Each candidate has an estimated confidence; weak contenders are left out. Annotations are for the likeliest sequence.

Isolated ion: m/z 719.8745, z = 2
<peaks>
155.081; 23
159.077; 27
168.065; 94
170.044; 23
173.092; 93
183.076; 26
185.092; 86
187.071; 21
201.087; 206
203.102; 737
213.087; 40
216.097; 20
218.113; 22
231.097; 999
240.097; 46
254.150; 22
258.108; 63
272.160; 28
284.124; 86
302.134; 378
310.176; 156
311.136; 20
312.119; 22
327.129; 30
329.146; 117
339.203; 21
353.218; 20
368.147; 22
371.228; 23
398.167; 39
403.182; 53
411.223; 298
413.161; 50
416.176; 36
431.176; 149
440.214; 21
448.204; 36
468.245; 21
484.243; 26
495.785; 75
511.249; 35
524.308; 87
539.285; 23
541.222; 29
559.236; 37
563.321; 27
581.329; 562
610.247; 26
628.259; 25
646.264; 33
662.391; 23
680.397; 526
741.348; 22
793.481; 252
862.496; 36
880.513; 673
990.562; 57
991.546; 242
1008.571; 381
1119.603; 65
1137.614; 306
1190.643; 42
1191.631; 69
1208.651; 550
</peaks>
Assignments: 310.176 -> y2, 411.223 -> y3, 524.308 -> y4, 581.329 -> y5, 680.397 -> y6, 793.481 -> y7, 880.513 -> y8, 1008.571 -> y9, 1137.614 -> y10, 1208.651 -> y11, 231.097 -> b2, 302.134 -> b3, 431.176 -> b4, 559.236 -> b5, 646.264 -> b6, 563.321 -> y5-H2O, 662.391 -> y6-H2O, 862.496 -> y8-H2O, 990.562 -> y9-H2O, 991.546 -> y9-NH3, 495.785 -> y9-H2O++, 1119.603 -> y10-H2O, 1190.643 -> y11-H2O, 1191.631 -> y11-NH3, 213.087 -> b2-H2O, 284.124 -> b3-H2O, 541.222 -> b5-H2O, 628.259 -> b6-H2O, 203.102 -> a2, 403.182 -> a4, 173.092 -> int. EA-CO, 183.076 -> int. EA-H2O, 201.087 -> int. EA, 216.097 -> int. QS, 240.097 -> int. EQ-H2O, 254.150 -> int. GLT-H2O, 258.108 -> int. EQ, 272.160 -> int. GLT, 311.136 -> int. AEQ-H2O, 329.146 -> int. AEQ, 371.228 -> int. VGLT, 416.176 -> int. AEQS
Candidate: TEAEQSIVGLTYK (confidence 0.99)
Precursor mass error: -0.5 ppm
Bond coverage: 10 of 12
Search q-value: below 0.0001
Protein: Rhodanese domain-containing protein (aq_1599, O67534)
Location: 73-85
Residues whose order the peaks leave open: T1-E2, Y12-K13

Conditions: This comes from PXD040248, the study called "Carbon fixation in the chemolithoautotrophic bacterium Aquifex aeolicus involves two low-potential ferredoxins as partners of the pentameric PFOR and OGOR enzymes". Derived from Aquifex aeolicus. The sample: strain: VF5; material: cells; medium: SME mineral medium with thiosulfate under H2/CO2; time: late exponential phase; extract: total protein extract (5% SDS), S-Trap digestion. Digestion was done with trypsin. MS instrument: Q Exactive | fragmentation: HCD.